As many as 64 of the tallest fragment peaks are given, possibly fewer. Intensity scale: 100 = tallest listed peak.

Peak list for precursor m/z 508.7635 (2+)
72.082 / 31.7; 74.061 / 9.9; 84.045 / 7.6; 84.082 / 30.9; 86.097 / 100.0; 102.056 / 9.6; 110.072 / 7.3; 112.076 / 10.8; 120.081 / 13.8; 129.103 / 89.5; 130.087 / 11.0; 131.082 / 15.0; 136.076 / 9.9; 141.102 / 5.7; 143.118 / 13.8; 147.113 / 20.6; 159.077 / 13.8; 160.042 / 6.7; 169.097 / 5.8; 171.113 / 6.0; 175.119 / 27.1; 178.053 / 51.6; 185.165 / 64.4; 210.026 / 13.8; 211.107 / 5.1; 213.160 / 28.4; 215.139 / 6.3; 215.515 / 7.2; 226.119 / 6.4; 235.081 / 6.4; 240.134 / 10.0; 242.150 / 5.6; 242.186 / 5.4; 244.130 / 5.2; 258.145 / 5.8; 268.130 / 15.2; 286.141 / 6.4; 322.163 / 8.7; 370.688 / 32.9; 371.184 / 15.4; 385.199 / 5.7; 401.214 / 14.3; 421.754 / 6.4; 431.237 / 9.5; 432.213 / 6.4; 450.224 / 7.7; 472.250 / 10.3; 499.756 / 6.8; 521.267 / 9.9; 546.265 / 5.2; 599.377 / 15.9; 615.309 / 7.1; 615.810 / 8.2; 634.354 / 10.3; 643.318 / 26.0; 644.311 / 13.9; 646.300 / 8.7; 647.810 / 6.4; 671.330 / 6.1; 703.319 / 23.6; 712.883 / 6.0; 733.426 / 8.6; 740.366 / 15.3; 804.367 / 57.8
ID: VLTGC(pam)APER
Probability: 0.90
Modified residues: propionamide on C5 | Monoisotopic mass: 1015.5121 Da | Precursor error: +0.4 ppm | Bond coverage: 6 of 8 | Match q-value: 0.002 | From protein: UDP-glucose 4-epimerase (Esi_0132_0038, D8LEL5) | Species: Ectocarpus siliculosus | Precursor neutral mass: 1015.512 Da
Fragment assignments:
ion	m/z
y1	175.119
y3	401.214
y4	472.250
y5	646.300
y6	703.319
y7	804.367
b2	213.160
y8-H2O(2+)	450.224
a2	185.165
parent-H2O(2+)	499.756
immonium V	72.082
immonium T	74.061
immonium E-H2O	84.045
immonium L/I	86.097
immonium E	102.056

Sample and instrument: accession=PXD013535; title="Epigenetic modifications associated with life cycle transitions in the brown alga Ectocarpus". Derived from Ectocarpus siliculosus. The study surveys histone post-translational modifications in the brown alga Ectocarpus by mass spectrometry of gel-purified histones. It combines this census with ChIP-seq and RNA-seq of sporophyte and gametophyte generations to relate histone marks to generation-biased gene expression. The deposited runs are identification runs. Digestion enzyme: trypsin. The measurements used Q Exactive HF-X as the mass spectrometer and HCD for fragmentation.